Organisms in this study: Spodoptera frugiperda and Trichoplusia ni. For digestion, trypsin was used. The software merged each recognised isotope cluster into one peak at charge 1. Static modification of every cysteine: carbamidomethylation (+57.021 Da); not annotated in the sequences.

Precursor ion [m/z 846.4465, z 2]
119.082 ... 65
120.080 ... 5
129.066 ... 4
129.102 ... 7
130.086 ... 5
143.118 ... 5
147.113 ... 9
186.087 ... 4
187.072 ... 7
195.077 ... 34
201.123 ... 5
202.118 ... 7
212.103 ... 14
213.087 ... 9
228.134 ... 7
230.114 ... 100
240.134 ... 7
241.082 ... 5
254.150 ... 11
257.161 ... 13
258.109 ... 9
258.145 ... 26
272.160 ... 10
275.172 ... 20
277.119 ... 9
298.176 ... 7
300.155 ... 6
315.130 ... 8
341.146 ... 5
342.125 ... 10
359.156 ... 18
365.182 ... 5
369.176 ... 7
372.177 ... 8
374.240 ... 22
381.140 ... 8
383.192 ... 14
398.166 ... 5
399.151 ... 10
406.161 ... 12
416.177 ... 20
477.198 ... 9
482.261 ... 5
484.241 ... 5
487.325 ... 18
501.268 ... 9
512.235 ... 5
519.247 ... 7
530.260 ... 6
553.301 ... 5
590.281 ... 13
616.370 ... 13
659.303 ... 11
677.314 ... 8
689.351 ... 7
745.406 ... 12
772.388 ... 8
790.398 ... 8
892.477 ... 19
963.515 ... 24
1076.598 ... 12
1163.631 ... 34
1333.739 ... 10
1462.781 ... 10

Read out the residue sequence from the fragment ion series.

With a charge of 2+, the precursor at m/z 846.4465 amounts to 1690.878 Da as a neutral molecule.

Stepping through the y ions from the C-terminus, beginning from water plus a proton (19.018):
y1 147.113: +128.095 = K
y2 275.172: +128.059 = Q
y3 374.240: +99.068 = V
y4 487.325: +113.085 = L/I
y5 616.370: +129.045 = E
y6 745.406: +129.036 = E
y7 892.477: +147.071 = F
y8 963.515: +71.038 = A
y9 1076.598: +113.083 = L/I
y10 1163.631: +87.033 = S
y12 1333.739: +170.108 = a gap consistent with A + V, or G + L/I
y13 1462.781: +129.042 = E
Step from the final y ion to the whole peptide (MH+): 229.10 = a gap consistent with Q + T

b series | from N-terminus | start H+ (1.007):
b2 230.114: +229.107 = a gap consistent with Q + T
b3 359.156: +129.042 = E
b4 416.177: +57.021 = G

From b 416.177, y 1163.631 and the neutral mass: 113.08 = L/I

Reading, N- to C-terminus: [gap 229.107]EGLSLAFEELVQK (unresolved stretches are given as masses). Mass does not tell L from I, so L stands for either.

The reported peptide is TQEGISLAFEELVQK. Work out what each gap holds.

The gap of 229.107 is TQ, calculated 229.106.
Whole peptide: calculated 1690.878 Da, measured 1690.878.

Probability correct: 0.99
Peaks accounted for:
m/z 147.113: y1+
m/z 275.172: y2+
m/z 374.240: y3+
m/z 487.325: y4+
m/z 616.370: y5+
m/z 745.406: y6+
m/z 892.477: y7+
m/z 963.515: y8+
m/z 482.261: y8++
m/z 1076.598: y9+
m/z 1163.631: y10+
m/z 1333.739: y12+
m/z 1462.781: y13+
m/z 230.114: b2+
m/z 359.156: b3+
m/z 416.177: b4+
m/z 129.102: y1-H2O+
m/z 130.086: y1-NH3+
m/z 257.161: y2-H2O+
m/z 258.145: y2-NH3+
m/z 212.103: b2-H2O+
m/z 213.087: b2-NH3+
m/z 341.146: b3-H2O+
m/z 398.166: b4-H2O+
m/z 399.151: b4-NH3+
m/z 512.235: b5-NH3+
m/z 202.118: a2+
m/z 187.072: int(EG)
m/z 201.123: int(IS)
m/z 228.134: int(VQ)
m/z 254.150: int(SLA-H2O)
m/z 258.109: int(QE)
m/z 272.160: int(SLA)
m/z 277.119: int(FE)
m/z 300.155: int(EGI)
m/z 315.130: int(QEG)
m/z 372.177: int(EEL)
m/z 406.161: int(FEE)
m/z 477.198: int(AFEE)
m/z 519.247: int(FEEL)
m/z 120.080: immonium F